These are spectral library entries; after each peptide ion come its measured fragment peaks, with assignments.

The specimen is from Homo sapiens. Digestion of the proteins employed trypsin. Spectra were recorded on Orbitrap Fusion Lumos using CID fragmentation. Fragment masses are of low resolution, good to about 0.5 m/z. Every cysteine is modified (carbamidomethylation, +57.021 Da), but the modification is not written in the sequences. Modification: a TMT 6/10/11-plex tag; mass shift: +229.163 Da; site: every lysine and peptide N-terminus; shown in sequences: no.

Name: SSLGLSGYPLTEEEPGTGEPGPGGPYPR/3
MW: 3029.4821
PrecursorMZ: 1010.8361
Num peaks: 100
372.37 3
424.24 4
442.19 13
449.43 15 y9^2
517.31 4 b3
532.28 4 y4
553.36 3
570.29 5
589.41 8 y5
608.42 3
609.28 10
646.25 3
653.65 6
661.00 15 y14-18^2
661.89 3
670.13 82 y14^2
671.04 4
687.50 13 b5
688.50 5 b5 13C
699.40 24
700.32 6
708.99 6
722.47 7
734.61 11 y15^2
743.45 10 y7
744.33 5 y7 13C
773.85 4
774.56 8 b6
783.00 3
800.47 4 y8
831.48 5 b7
838.24 5
845.44 4
847.25 12 b14^2
854.75 4
861.22 6
874.47 3
897.57 100 y9
898.56 61 y9 13C
899.50 4
914.21 5 y18^2
915.31 6
924.28 4
934.51 12
935.65 8
955.26 3
962.04 6
974.85 12 b17^2
984.37 3
990.53 6
993.65 4
994.63 71 b8
995.62 31 b8 13C
999.10 6
1026.75 5
1027.67 5
1049.76 4
1058.84 13 b19-18^2
1067.81 18 b19^2
1068.55 4
1083.58 19 y11
1084.59 14 y11 13C
1086.66 8
1087.70 13
1129.31 3 y22^2
1140.59 14
1141.57 9
1145.03 5
1184.59 6 y12
1185.67 4 y12 13C
1204.06 3
1204.81 12 b10
1205.86 5 b10 13C
1213.01 8
1221.91 4
1241.62 3 y13
1291.42 8
1298.86 6 b25^2
1299.80 14
1305.81 8 b11
1306.79 5 b11 13C
1320.68 6 y14-18
1321.68 6 y14-17
1332.76 3
1338.74 41 y14
1339.74 36 y14 13C
1371.70 4
1380.74 12
1412.80 6
1434.87 8 b12
1435.77 4 b12 13C
1467.77 6 y15
1468.72 4 y15 13C
1563.92 7 b13
1564.95 9
1675.91 3
1692.89 54 b14
1693.90 54 b14 13C
1694.82 4
1718.93 3
Certainty: 0.99

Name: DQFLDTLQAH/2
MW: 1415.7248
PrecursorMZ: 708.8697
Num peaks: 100
227.14 9 y2
230.27 4
329.37 3
337.24 4 y3-18
338.26 5 y3-17
343.32 3
345.30 5 b1
355.26 4 y3
367.26 4
376.34 6
400.32 4
442.38 3
443.39 4
456.43 3 b2-17
466.34 10
468.39 4 y4
472.65 4
473.47 54 b2
474.41 14 b2 13C
475.33 14
485.84 10
508.96 3
522.89 15
531.78 4
535.36 5
569.45 34 y5
586.85 4
599.97 15
602.52 9 b3-18
603.47 3
611.49 14
612.54 5
620.46 13 b3
621.77 2
622.59 6
631.46 15
653.53 3
655.45 6
656.47 13
658.32 3
659.39 12
664.49 9
673.12 37
674.58 4
676.79 5
677.62 4
678.38 5
679.02 58
680.10 3
681.63 3
682.60 11
683.45 3
684.51 11 y6
685.24 5
685.96 12
686.77 6
687.65 20
688.87 6
691.15 12
692.44 6
697.02 7
697.71 3
700.18 45 precursor-18^2
720.81 37
732.54 4
733.52 19 b4
738.49 4
744.45 40
787.49 24
837.66 3
848.57 69 b5
856.52 3
931.59 13 b6-18
944.72 3
949.61 25 b6
970.67 4
975.62 3
987.89 3
988.62 15
1016.62 3
1017.59 7
1040.60 3
1044.77 15 b7-18
1045.55 5
1062.68 28 b7
1072.62 3 y9
1079.80 4
1080.78 7
1083.72 4
1088.70 5
1162.77 3 a8
1187.76 3
1190.72 60 b8
1217.77 2
1243.78 4 b9-18
1258.77 5
1259.77 6
1260.94 4
1261.77 100 b9
1262.78 10 b9 13C
Certainty: 0.99